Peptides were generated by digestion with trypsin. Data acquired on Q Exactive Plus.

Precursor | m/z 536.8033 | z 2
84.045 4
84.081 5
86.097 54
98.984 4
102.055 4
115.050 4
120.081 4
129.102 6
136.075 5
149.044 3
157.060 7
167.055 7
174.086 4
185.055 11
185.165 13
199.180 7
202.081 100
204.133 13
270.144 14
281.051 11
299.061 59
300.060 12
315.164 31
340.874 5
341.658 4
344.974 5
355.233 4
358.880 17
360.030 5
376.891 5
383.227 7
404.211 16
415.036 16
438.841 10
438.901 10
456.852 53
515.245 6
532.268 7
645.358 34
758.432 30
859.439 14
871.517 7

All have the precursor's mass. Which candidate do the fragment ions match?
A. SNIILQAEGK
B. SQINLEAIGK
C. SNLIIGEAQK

Answer: A

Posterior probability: 99%
Matched peaks: 84.045 = imm. E-18; 84.081 = imm. K-17; 86.097 = imm. L/I; 102.055 = imm. E; 129.102 = y_1-18; 174.086 = a_2; 185.055 = b_2-17; 202.081 = b_2; 204.133 = y_2; 315.164 = b_3; 355.233 = int(ILQ); 404.211 = y_4; 515.245 = y_5-17; 532.268 = y_5; 645.358 = y_6; 758.432 = y_7; 871.517 = y_8